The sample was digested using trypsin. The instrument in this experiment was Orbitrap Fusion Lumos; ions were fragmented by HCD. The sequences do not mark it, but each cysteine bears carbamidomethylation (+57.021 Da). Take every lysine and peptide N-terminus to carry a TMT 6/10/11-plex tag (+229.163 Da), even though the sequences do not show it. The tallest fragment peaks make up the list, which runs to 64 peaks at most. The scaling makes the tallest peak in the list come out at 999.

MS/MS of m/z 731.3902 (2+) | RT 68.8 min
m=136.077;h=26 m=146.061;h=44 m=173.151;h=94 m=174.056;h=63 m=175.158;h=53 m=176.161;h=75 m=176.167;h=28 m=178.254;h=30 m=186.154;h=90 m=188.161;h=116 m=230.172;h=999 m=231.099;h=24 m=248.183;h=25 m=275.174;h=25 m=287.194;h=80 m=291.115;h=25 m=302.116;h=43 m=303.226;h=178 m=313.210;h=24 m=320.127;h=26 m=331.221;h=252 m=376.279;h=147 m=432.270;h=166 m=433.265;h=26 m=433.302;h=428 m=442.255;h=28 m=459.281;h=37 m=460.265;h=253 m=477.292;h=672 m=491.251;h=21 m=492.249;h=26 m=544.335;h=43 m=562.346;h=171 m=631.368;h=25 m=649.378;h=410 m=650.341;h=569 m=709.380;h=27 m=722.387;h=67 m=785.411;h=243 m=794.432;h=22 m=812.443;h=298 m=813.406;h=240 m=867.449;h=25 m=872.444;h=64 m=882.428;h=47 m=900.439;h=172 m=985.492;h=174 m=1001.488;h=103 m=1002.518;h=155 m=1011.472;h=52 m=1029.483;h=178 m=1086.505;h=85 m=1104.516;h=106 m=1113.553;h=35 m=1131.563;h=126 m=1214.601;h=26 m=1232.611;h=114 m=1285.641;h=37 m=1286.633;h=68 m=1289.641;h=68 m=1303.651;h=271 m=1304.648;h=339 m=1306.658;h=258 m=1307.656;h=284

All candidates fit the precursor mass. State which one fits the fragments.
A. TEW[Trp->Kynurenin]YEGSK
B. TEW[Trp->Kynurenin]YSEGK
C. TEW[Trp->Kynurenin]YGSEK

Which one? B, TEW[Trp->Kynurenin]YSEGK. Matched b and y ions stand at 10 for A, 14 for B and 10 for C.

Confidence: 90%
Matched peaks:
| m/z | ion |
|---|---|
| 136.08 | imm(Y) |
| 230.17 | tag ion |
| 302.12 | internal-EW[Trp->Kynurenin]-H2O |
| 303.23 | a1 |
| 320.13 | internal-EW[Trp->Kynurenin] |
| 331.22 | b1 |
| 376.28 | y1 |
| 432.27 | a2 |
| 433.30 | y2 |
| 442.26 | b2-H2O |
| 460.27 | b2 |
| 544.34 | y3-H2O |
| 562.35 | y3 |
| 631.37 | y4-H2O |
| 649.38 | y4 |
| 650.34 | b3 |
| 722.39 | p-H2O++ |
| 785.41 | a4 |
| 794.43 | y5-H2O |
| 812.44 | y5 |
| 813.41 | b4 |
| 872.44 | a5 |
| 882.43 | b5-H2O |
| 900.44 | b5 |
| 985.49 | y6-NH3 |
| 1001.49 | a6 |
| 1002.52 | y6 |
| 1011.47 | b6-H2O |
| 1029.48 | b6 |
| 1086.51 | b7 |
| 1113.55 | y7-H2O |
| 1131.56 | y7 |